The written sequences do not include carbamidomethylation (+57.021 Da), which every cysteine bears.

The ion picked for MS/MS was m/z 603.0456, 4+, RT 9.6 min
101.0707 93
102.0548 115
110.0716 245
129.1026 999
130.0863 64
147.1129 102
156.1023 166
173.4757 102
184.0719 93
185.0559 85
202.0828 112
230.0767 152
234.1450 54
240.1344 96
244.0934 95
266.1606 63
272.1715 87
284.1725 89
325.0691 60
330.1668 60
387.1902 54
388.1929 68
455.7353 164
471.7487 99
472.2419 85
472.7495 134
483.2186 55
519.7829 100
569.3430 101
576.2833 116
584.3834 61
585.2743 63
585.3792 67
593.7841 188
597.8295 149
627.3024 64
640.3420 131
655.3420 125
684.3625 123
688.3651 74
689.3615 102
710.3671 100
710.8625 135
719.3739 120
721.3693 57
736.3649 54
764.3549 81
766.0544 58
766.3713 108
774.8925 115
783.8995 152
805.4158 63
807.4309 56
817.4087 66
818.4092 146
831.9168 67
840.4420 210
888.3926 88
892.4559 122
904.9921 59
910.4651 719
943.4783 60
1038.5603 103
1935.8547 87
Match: NDEDQKIEQDGVKPEDK[+86.0368]AHK (0.90)
Modified residues: hydroxyisobutyrylation on K17 | Molecular formula: C100H161N29O40 | Calculated monoisotopic mass: 2408.1456 Da | Precursor mass error: +3.2 ppm | Share of listed intensity explained: 63% | Bonds covered: 12 of 19 | From protein: Neuromodulin (Gap43, P06837) | Protein positions: 14-33 | Species: Mus musculus | Neutral mass: 2408.153 Da
Matched peaks:
imm(Q): 101.0707
imm(E): 102.0548
imm(H): 110.0716
y1-H2O: 129.1026
y1-NH3: 130.0863
y1: 147.1129
a2: 202.0828
b2: 230.0767
DQ internal: 244.0934
y2-H2O: 266.1606
y2: 284.1725
DK[+86.0368] internal: 330.1668
y7²⁺: 455.7353
y8²⁺: 519.7829
y4: 569.3430
y10²⁺: 597.8295
PEDK[+86.0368]A internal: 627.3024
y11²⁺: 655.3420
y5: 684.3625
y12-H2O²⁺: 710.3671
y12-NH3²⁺: 710.8625
y12²⁺: 719.3739
PEDK[+86.0368]AH internal: 764.3549
y13-H2O²⁺: 774.8925
y13²⁺: 783.8995
y14-NH3²⁺: 831.9168
y14²⁺: 840.4420
y7-H2O: 892.4559
y7: 910.4651
y8: 1038.5603

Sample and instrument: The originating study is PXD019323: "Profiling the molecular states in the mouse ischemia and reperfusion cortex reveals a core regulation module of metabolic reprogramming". The sample was prepared from Mus musculus. The protein sample was treated with trypsin for digestion. The spectra come from Q Exactive Plus, and fragmentation was by HCD.